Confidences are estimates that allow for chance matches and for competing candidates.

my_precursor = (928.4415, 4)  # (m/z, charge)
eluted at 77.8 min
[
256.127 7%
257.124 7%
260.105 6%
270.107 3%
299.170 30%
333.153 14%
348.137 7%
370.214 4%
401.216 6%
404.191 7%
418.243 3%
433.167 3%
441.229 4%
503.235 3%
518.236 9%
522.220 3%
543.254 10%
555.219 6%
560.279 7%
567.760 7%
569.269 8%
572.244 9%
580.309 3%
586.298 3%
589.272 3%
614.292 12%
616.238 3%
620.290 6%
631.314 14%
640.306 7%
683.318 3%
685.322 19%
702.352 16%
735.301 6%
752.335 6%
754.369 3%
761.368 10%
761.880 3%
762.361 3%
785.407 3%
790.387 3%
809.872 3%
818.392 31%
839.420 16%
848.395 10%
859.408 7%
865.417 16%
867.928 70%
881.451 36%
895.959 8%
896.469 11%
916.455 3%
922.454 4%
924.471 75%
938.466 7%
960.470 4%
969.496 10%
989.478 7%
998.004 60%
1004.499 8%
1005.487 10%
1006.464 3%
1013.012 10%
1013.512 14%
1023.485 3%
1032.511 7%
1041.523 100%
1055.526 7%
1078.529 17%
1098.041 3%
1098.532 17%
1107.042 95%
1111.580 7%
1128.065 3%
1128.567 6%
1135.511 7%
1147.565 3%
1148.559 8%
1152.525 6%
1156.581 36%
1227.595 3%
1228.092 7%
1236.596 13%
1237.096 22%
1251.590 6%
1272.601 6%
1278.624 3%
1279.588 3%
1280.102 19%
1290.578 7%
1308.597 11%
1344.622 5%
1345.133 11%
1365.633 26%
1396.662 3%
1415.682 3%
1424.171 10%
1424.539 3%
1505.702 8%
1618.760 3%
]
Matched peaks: 257.124 internal-NAA | 260.105 internal-C(+57.02)V | 299.170 b3+ | 333.153 internal-NAF | 404.191 internal-AFNA | 441.229 y7++ | 543.254 b5-NH3+ | 560.279 b5+ | 580.309 y4+ | 614.292 b6-NH3+ | 631.314 b6+ | 683.318 y11++ | 685.322 b7-NH3+ | 702.352 b7+ | 761.368 y12++ | 809.872 y13-NH3++ | 818.392 y13++ | 848.395 b8-NH3+ | 859.408 y14-NH3++ | 865.417 b8+ | 867.928 y14++ | 881.451 y7+ | 924.471 y15++ | 989.478 y16-NH3++ | 998.004 y16++ | 1005.487 b10-H2O+ | 1006.464 b10-NH3+ | 1023.485 b10+ | 1032.511 y17-H2O++ | 1041.523 y17++ | 1098.041 y18-H2O++ | 1098.532 y18-NH3++ | 1107.042 y18++ | 1135.511 b11-NH3+ | 1147.565 y19-H2O++ | 1152.525 b11+ | 1156.581 y19++ | 1227.595 y20-H2O++ | 1228.092 y20-NH3++ | 1236.596 y20++ | 1237.096 y20++ 13C | 1280.102 y21++ | 1344.622 y22++ | 1345.133 y22++ 13C | 1365.633 y11+ | 1618.760 y13-NH3+
Best candidate: INAFNAAYGTESC(+57.02)VMSFIVNRPSNE(+57.02)PGFYLER 70%; alternatively other 30%
Neutral mass: 3709.737 Da

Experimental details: The sample is from Phaeodactylum tricornutum. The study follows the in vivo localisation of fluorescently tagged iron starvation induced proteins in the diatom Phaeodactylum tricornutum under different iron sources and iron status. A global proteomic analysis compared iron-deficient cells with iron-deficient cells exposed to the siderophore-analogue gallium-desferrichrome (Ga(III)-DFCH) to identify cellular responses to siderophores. Cells grown in Mf medium, then 3 days iron-deficient ± 1 µM Ga(III)-DFCH; sonication with digitonin, acetone precipitation, trypsin digestion, ZipTip desalting; nanoLC C18 50 cm, 2 h gradient, Q Exactive Plus, HCD Top20 DDA. Sample details: material: cells. Proteins were proteolysed with trypsin. Acquisition was done on Q Exactive Plus.